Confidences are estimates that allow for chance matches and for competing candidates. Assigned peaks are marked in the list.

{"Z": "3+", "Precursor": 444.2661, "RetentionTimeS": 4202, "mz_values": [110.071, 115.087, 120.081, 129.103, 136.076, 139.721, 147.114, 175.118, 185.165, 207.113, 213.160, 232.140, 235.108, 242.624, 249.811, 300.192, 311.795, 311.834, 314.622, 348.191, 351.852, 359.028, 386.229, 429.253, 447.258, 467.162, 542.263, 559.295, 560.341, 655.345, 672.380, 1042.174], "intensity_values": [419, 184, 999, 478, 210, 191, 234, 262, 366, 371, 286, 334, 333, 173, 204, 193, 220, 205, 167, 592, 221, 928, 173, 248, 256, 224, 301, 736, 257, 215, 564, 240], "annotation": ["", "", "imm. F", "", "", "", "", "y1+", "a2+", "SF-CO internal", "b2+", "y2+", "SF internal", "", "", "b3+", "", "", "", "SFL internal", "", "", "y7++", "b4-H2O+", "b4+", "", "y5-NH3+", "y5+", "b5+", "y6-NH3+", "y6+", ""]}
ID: LVSFLVINNVGR (confidence 0.99)
Modifications: none | Molecular formula: C61H103N17O16 | Calculated mass: 1329.7769 Da | Error: -0.3 ppm | Bonds covered: 8 of 11 | Protein: Solute carrier family 22 member 6 (SLC22A6, Q864Z3)

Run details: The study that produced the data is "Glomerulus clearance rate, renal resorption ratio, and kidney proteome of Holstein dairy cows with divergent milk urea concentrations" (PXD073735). Origin (species): Bos taurus. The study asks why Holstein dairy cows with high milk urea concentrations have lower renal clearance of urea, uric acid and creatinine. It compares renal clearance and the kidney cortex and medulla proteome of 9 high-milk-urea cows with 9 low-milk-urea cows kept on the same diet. Sample conditions: strain: German Holstein; material: kidney cortex and medulla; medium: total mixed ration, 15% crude protein. Digestion of the proteins employed trypsin. Spectrometer: Q Exactive HF.